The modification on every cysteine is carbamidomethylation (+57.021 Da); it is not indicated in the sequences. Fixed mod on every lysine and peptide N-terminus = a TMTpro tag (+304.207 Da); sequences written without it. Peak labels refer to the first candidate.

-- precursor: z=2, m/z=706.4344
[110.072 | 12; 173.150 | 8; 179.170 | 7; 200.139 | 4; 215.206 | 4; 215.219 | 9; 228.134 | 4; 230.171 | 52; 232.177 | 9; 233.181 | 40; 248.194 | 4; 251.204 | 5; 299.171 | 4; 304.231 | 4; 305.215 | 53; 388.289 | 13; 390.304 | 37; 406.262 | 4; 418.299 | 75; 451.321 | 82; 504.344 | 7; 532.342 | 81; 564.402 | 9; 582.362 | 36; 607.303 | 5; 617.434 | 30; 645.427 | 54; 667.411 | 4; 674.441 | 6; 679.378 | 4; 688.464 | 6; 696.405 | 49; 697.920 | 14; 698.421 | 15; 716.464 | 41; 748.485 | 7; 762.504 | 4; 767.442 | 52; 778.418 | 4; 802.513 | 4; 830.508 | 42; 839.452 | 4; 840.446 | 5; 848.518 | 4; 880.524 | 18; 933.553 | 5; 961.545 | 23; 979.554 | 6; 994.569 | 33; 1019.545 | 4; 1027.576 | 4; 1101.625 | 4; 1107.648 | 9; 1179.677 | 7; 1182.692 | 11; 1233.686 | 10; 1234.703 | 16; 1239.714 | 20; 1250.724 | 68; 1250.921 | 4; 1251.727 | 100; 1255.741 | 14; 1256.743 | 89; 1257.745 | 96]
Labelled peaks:
* 451.321 = y1 +K
* 582.362 = y2 +M
* 696.405 = y3 +N
* 767.442 = y4 +A
* 880.524 = y5 +I
* 994.569 = y6 +N
* 418.299 = b1 +L
* 532.342 = b2 +N
* 645.427 = b3 +I
* 716.464 = b4 +A
* 830.508 = b5 +N
* 961.545 = b6 +M
* 679.378 = y3-NH3
* 390.304 = a1
* 504.344 = a2
* 617.434 = a3
* 688.464 = a4
* 802.513 = a5
* 933.553 = a6
* 697.920 = parent-NH3++
* 200.139 = internal-NI-CO
* 228.134 = internal-NI
* 299.171 = internal-NIA
* 305.215 = whole tag
* 698.421 = parent-NH3++ M+1
Match: LNIANMK
Probability: 99%
Modified residues: only the fixed ones
Chemical formula: C50[13C]14H112N12[15N]4O16S
Monoisotopic mass: 1410.8514 Da
Error: +2.0 ppm
Explained intensity: 53%
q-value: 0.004
Taxon: Homo sapiens
Residues the ladder does not order: none

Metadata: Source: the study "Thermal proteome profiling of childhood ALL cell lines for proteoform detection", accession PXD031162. This sample is of Homo sapiens origin. Sample conditions: material: cells; health: childhood B cell precursor acute lymphoblastic leukemia; extract: soluble protein after heat treatment; fraction: 57. For digestion, trypsin was used. The instrument was Q Exactive HF, and the fragmentation method was HCD.